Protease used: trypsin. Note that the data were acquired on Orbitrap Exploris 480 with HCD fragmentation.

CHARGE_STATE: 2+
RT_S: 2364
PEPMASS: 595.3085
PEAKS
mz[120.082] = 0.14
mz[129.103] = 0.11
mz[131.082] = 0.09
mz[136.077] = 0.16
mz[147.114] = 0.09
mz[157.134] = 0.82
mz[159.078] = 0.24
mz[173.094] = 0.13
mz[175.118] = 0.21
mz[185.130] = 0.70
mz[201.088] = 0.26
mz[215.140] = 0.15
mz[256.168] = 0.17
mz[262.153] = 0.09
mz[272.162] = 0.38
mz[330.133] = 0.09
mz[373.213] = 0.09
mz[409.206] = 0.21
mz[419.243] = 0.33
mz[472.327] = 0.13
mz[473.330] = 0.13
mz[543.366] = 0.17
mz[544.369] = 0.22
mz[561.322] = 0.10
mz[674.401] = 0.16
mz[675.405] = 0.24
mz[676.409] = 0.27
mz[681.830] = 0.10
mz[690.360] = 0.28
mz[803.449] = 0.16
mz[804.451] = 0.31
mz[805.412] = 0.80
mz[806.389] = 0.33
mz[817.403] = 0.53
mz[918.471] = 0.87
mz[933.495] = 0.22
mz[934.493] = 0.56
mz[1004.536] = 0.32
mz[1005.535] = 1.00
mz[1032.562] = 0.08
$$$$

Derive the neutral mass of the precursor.
That works out to 1188.602 Da: (m/z − 1.00728) × 2.

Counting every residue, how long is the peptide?
Its length is 10 residues.

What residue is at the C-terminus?
R (arginine).

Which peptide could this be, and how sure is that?
SALTPWDPFR, 98%

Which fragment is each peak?
175.118 y1, 419.243 y3, 817.403 y6, 409.206 y6²⁺, 159.078 b2, 272.162 b3, 373.213 b4, 131.082 a2, 120.082 immonium F
Likely co-fragmented peptide: ALAEEMAAILR/2 at m/z 594.33, with 185.130 b2, 256.168 b3, 472.327 y4, 543.366 y5, 803.449 y7